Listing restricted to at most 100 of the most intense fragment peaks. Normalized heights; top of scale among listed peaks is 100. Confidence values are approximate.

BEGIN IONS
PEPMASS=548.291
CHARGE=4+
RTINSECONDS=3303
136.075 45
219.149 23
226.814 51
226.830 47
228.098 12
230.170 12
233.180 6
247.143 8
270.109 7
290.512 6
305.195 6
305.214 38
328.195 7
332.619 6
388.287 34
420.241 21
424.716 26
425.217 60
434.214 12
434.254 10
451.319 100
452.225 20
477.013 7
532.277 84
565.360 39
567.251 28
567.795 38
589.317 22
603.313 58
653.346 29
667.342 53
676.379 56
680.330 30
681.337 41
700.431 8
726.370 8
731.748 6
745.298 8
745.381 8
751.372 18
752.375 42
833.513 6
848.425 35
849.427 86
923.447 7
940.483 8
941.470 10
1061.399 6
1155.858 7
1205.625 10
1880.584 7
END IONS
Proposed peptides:
- (tmtpro)-WRDSVDAAQYENK(tmtpro) (prob. 0.99)
Calculated monoisotopic mass: 2189.1362 Da
Intensity explained: 35%
Cleavages seen: 6 of 12
Taxon: Bdellovibrio bacteriovorus
Residues the ladder does not order: W1-D6, Y10-E11
Annotation: 136.075 (imm. Y), 305.214 (tag ion), 451.319 (y1), 532.277 (b6²⁺), 565.360 (y2), 567.795 (b7²⁺), 603.313 (b8²⁺), 667.342 (b9²⁺), 1205.625 (b8)

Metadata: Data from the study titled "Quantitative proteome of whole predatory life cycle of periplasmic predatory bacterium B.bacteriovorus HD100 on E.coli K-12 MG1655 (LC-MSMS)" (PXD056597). The sample was obtained from Bdellovibrio bacteriovorus HD100. The peptides come from proteins digested with trypsin. Run on Orbitrap Fusion Lumos.